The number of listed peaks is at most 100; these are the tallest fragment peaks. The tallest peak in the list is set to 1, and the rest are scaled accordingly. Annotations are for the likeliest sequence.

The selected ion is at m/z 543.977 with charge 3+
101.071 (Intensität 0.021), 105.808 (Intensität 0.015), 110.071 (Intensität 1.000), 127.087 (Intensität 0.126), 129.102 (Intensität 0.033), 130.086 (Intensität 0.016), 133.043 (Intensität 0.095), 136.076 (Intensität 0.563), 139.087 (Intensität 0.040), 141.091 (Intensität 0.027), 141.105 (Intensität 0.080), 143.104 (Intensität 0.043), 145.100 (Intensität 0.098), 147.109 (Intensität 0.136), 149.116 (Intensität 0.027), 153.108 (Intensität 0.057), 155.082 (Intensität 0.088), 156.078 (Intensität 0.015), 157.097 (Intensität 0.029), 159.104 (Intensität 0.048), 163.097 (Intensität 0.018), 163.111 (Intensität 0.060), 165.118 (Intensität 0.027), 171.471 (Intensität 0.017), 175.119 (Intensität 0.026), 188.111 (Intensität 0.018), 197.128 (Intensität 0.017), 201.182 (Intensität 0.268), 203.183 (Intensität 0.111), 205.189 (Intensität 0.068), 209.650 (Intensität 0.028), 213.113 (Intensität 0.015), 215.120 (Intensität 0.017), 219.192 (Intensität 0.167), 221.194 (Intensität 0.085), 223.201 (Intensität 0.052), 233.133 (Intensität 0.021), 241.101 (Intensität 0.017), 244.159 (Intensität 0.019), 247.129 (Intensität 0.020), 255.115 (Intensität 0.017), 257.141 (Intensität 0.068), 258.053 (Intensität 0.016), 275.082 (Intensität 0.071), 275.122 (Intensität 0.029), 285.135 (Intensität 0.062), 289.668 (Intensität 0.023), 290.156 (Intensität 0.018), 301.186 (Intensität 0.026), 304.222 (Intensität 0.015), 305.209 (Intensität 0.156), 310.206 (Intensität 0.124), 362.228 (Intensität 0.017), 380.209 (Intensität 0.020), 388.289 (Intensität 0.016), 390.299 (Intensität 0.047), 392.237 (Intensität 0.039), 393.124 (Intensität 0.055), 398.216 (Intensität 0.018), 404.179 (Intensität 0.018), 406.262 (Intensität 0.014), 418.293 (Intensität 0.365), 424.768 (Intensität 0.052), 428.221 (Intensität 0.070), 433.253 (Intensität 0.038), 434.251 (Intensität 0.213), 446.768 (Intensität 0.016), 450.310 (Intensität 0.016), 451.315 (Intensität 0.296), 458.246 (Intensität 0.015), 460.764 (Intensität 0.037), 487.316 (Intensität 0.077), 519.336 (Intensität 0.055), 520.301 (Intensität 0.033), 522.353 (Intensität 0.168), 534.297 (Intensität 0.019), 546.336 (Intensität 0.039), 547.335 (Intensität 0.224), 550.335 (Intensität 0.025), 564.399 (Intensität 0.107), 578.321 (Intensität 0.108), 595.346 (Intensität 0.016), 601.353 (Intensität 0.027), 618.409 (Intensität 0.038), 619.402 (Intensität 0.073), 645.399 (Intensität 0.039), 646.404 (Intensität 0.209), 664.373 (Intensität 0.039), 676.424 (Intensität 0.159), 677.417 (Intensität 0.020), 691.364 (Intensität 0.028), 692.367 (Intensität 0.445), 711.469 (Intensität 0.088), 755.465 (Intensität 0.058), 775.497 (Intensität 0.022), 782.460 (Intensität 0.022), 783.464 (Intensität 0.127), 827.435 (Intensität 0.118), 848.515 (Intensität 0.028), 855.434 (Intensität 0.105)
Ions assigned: immonium Y 136.076, b(3) 692.367, b(1) 418.293, y(1) 451.315, y(2) 522.353, y(4) 676.424, whole tag 305.209, y(3)++ 310.206, a(4) 827.435, b(2) 578.321, b(4) 855.434, immonium C(cam) 133.043, y(3) 619.402, a(1) 390.299, a(3) 664.373, a(2) 550.335, y(5) 775.497
Putative peptide: [+304.2054]-IC[+57.0215]NYVGPAK[+304.2054]
Estimated probability: 99%
Modifications: an iTRAQ 8-plex tag on the N-terminus, carbamidomethylation on C2 and an iTRAQ 8-plex tag on K9; Formula: C59[13C]14H120N18[15N]2O19S; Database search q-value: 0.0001; Precursor neutral mass: 1628.909 Da; Order not shown by the fragments: none

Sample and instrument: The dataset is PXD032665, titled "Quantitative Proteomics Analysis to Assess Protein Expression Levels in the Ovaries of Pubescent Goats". Species sampled: Capra hircus. Sample details: strain: Anhui white goat; material: ovary; itraq mix: prepubertal and pubertal ovaries. The proteins had been digested by trypsin. Mass spectrometer: Q Exactive HF.